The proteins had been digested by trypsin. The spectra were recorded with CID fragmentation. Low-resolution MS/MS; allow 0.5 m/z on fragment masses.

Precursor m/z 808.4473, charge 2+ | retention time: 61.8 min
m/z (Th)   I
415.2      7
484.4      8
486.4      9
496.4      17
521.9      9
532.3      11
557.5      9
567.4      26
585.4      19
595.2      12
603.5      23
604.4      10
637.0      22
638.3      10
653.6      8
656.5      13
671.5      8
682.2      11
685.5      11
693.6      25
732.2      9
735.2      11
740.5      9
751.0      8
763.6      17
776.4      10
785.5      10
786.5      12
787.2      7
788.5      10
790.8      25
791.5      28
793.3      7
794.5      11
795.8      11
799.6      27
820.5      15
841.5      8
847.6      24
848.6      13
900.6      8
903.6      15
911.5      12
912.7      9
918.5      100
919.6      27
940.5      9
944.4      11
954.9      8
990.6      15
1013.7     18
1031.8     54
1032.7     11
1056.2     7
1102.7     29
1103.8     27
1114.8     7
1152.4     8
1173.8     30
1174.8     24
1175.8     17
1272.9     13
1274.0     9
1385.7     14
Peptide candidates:
- TELVAAIAEDAGLSKK (0.99)
Formula: C70H122N18O25; Calculated mass: 1614.8829 Da; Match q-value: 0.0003; Protein: DNA-binding protein HU-beta (SAMN02745229_02834, A0A1M5ZYJ4); Position in protein: 4-19; Species: Butyrivibrio fibrisolvens; Order taken from the database: T1-E2, E9-D10, G12-K16
Explained peaks: {"918.5": "y_9", "1031.8": "y_10", "1173.8": "y_12", "1102.7": "y_11", "919.6": "y_9 iso1", "799.6": "parent-H2O++", "567.4": "b_6-H2O", "693.6": "y_14++", "1174.8": "y_12 iso1", "847.6": "y_8", "603.5": "y_6", "637.0": "y_13++", "585.4": "b_6", "1013.7": "b_10", "496.4": "b_5-H2O", "1272.9": "y_13", "848.6": "y_8 iso1", "532.3": "y_5", "1032.7": "y_10 iso1", "604.4": "y_6 iso1", "486.4": "a_5", "557.5": "a_6", "1274.0": "y_13 iso1", "900.6": "y_9-H2O"}